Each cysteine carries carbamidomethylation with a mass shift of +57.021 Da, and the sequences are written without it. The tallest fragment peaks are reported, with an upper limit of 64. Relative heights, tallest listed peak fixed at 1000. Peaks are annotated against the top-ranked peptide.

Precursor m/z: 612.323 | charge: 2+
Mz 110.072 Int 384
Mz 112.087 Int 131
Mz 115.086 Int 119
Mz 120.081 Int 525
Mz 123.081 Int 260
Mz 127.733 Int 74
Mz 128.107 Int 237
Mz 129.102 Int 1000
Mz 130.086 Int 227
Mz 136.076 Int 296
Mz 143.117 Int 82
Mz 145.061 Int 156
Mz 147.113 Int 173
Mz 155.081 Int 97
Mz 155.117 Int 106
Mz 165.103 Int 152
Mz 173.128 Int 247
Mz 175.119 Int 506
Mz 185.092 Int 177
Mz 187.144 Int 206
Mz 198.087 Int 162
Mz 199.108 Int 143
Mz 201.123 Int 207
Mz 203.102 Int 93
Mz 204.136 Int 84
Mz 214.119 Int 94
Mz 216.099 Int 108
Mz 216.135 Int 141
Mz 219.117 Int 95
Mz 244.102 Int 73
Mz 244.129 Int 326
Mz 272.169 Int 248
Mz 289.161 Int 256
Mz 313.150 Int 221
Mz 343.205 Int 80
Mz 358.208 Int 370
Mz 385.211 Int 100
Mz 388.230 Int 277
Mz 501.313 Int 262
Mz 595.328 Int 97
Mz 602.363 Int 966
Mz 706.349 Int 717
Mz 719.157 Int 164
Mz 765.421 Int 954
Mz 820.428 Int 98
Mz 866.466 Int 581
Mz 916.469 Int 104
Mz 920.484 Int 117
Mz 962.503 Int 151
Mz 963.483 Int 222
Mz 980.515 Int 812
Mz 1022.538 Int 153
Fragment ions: y5 at 602.363, y6 at 765.421, y8 at 980.515, y7 at 866.466, y1 at 175.119, b3 at 244.129, immonium Y at 136.076, y3 at 388.230, y4 at 501.313, y2 at 289.161, y8-17 at 963.483, NT-18 internal at 198.087, b2 at 145.061, y8-18 at 962.503, a3 at 216.135, immonium R-17 at 112.087, NT internal at 216.099, VN internal at 214.119
Potential peptides:
#1 SGVNTYTLVNR - 0.99
Mods: none; Elemental formula: C52H86N16O18; Monoisotopic mass: 1222.6306 Da; Species: Brachypodium distachyon; Cleavage: one end was not made by the enzyme

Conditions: Origin (species): Brachypodium distachyon. Sample conditions: material: leaf; health: healthy; extract: co-immunoprecipitation eluate, in-gel trypsin digest. Cleavage enzyme: trypsin. Data acquired on Q Exactive HF. The peak lists were processed by MaxQuant, which moves fragments of known charge to their 1+ m/z.